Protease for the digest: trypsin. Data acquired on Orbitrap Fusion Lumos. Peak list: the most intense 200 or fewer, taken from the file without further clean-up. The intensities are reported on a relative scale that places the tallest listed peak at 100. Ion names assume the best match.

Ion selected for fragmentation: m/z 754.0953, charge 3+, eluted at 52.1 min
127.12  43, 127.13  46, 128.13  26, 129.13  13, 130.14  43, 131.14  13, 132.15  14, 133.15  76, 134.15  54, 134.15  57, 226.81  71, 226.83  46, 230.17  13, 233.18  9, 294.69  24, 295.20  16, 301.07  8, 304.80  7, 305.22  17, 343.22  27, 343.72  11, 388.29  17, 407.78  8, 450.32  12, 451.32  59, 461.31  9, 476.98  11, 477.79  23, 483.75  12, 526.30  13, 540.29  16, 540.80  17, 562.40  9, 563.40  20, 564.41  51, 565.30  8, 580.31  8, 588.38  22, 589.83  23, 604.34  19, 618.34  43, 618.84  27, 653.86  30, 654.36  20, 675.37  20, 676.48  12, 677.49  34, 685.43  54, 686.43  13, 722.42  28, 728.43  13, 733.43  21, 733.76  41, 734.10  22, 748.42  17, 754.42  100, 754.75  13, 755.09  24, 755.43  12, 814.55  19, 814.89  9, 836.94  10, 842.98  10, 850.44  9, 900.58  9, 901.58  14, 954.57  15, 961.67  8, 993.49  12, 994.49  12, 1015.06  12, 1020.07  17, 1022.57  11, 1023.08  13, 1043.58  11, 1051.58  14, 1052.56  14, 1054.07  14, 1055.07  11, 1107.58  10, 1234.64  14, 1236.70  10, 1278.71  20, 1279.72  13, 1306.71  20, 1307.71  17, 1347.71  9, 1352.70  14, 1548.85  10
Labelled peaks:
ion	m/z
tag reporter	127.12
tag reporter	127.13
tag reporter	128.13
tag reporter	129.13
tag reporter	130.14
tag reporter	131.14
tag reporter	132.15
tag reporter	133.15
tag reporter	134.15
tag reporter	134.15
y(2)++	294.69
y(2)++ iso1	295.20
whole tag	305.22
y(3)++	343.22
y(3)++ iso1	343.72
y(1)	451.32
y(6)++	477.79
b(6)++	483.75
b(7)++	540.29
b(7)++ iso1	540.80
y(2)	588.38
b(8)++	589.83
b(9)++	618.34
b(9)++ iso1	618.84
b(10)++	653.86
b(10)++ iso1	654.36
y(3)	685.43
y(3) iso1	686.43
precursor-NH3+++	748.42
y(14)++	842.98
y(6)	954.57
a(10)	1278.71
a(10) iso1	1279.72
b(10)	1306.71
b(10) iso1	1307.71
Sequence: (+304.21)-RDGTMTLVGAPATPHK(+304.21) (0.99)
Modified residues: a TMTpro tag on the N-terminus and a TMTpro tag on K16; Precursor error: -0.6 ppm; Precursor neutral mass: 2259.264 Da; Residues the ladder does not order: R1-D2, G3-T6, P11-T13